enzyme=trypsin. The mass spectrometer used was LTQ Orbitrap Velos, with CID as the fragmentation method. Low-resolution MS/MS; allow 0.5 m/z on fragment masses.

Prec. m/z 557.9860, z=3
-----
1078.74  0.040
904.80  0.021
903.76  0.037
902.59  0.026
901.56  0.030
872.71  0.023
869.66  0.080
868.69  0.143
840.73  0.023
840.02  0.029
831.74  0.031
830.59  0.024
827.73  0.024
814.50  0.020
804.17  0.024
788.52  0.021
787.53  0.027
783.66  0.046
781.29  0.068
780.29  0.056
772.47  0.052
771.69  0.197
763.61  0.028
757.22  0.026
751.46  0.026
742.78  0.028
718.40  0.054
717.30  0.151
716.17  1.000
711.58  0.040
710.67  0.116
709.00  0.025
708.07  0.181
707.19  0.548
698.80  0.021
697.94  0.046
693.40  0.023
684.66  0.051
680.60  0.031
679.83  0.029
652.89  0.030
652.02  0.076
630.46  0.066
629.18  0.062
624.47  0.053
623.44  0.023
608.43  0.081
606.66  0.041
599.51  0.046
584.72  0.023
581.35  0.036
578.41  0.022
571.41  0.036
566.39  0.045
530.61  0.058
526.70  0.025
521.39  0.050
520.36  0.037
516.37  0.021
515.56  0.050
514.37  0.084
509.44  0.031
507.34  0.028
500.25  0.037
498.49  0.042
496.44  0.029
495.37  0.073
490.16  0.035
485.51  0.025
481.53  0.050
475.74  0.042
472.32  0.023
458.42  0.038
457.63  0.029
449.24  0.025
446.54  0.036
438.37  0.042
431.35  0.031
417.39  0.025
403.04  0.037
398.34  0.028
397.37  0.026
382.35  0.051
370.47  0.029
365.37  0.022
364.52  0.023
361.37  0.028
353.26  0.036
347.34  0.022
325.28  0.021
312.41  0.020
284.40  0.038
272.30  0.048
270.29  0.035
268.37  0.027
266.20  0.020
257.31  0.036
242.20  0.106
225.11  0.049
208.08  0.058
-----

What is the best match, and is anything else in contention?
1. LQQSHPLSASQIQVK[Label:13C(6)15N(2)]: 99%

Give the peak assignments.
242.20 = b2; 495.37 = y4; 496.44 = y4 isotope; 514.37 = y14-H2O^3+; 608.43 = y11^2+; 623.44 = y5; 707.19 = y13-H2O^2+; 710.67 = y6; 711.58 = y6 isotope; 716.17 = y13^2+; 868.69 = y8; 869.66 = y8 isotope; 1078.74 = y10

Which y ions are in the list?
y4, y5, y6, y8, y10, y11 and y13.